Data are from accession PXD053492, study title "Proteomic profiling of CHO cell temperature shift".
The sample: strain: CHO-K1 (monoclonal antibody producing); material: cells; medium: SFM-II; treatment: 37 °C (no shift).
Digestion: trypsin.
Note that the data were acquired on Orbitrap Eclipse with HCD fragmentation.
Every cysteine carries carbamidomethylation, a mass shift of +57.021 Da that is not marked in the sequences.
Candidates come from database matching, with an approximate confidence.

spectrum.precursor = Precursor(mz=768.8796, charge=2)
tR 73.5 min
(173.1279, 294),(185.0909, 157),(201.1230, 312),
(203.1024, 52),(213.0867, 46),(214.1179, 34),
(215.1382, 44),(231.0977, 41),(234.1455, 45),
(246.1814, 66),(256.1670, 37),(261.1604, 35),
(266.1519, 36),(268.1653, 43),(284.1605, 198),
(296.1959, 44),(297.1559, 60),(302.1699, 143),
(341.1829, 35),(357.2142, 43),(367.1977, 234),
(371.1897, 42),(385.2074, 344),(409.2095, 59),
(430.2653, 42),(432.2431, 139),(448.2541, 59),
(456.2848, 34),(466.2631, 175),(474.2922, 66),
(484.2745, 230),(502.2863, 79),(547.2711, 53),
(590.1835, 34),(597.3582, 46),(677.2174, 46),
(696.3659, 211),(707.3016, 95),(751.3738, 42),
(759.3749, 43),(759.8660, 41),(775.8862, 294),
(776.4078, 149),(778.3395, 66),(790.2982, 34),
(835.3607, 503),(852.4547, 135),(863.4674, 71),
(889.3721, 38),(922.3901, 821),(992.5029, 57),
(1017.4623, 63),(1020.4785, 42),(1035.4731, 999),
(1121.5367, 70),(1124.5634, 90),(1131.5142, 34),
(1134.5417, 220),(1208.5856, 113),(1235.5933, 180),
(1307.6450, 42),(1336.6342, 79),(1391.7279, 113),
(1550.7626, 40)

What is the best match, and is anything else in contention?
* SLTTVLSGACDGEVK: 99%

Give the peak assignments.
173.1279 is a2 | 185.0909 is TT-H2O internal | 201.1230 is b2 | 203.1024 is TT internal | 215.1382 is LT internal | 246.1814 is y2 | 284.1605 is b3-H2O | 302.1699 is b3 | 357.2142 is y3-H2O | 385.2074 is b4-H2O | 432.2431 is y4 | 474.2922 is a5 | 484.2745 is b5-H2O | 502.2863 is b5 | 547.2711 is y5 | 597.3582 is b6-H2O | 707.3016 is y6 | 778.3395 is y7 | 835.3607 is y8 | 922.3901 is y9 | 1017.4623 is y10-H2O | 1035.4731 is y10 | 1134.5417 is y11 | 1235.5933 is y12 | 1336.6342 is y13
Apparently also in the isolation window: AAATLAAVSGTPGLGSQPAELGTHK, 3+, precursor 769.08. Ions: 214.1179 is b3 | 852.4547 is y8 | 1124.5634 is y11 | 1391.7279 is y14